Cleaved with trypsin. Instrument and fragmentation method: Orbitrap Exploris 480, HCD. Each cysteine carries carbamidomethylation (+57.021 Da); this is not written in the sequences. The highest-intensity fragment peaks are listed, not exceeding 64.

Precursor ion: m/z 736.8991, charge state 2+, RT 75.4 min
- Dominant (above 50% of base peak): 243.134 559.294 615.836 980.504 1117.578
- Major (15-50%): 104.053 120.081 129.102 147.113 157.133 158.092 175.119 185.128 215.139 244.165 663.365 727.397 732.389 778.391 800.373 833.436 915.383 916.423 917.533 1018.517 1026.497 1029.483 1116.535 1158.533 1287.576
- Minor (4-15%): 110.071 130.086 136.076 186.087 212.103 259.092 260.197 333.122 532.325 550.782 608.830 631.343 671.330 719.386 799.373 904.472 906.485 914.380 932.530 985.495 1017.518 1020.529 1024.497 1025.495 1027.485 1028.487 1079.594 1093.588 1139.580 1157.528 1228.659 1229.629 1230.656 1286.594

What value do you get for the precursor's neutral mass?
1471.784 Da, which is the difference m/z − 1.00728 multiplied by 2.

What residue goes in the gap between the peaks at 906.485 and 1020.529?
The distance between the peaks is 114.044, which fits the residue mass of asparagine (N), 114.043.

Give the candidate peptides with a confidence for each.
IELPNKDMPFLR
Assignment confidence: very high

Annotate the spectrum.
104.053 = imm. M, 120.081 = imm. F, 158.092 = y1-NH3, 175.119 = y1, 212.103 = int PN, 215.139 = a2, 243.134 = b2, 532.325 = y4, 550.782 = y9-NH3^2, 559.294 = y9^2, 615.836 = y10^2, 663.365 = y5, 778.391 = y6, 906.485 = y7, 1020.529 = y8, 1117.578 = y9, 1230.656 = y10
Probably co-isolated: IDKLNQADSMIFTTENQLK (3+, m/z 737.04): 147.113 = y1, 260.197 = y2, 631.343 = y5, 732.389 = y6, 833.436 = y7, 980.504 = y8, 985.495 = b9, 1093.588 = y9, 1116.535 = b10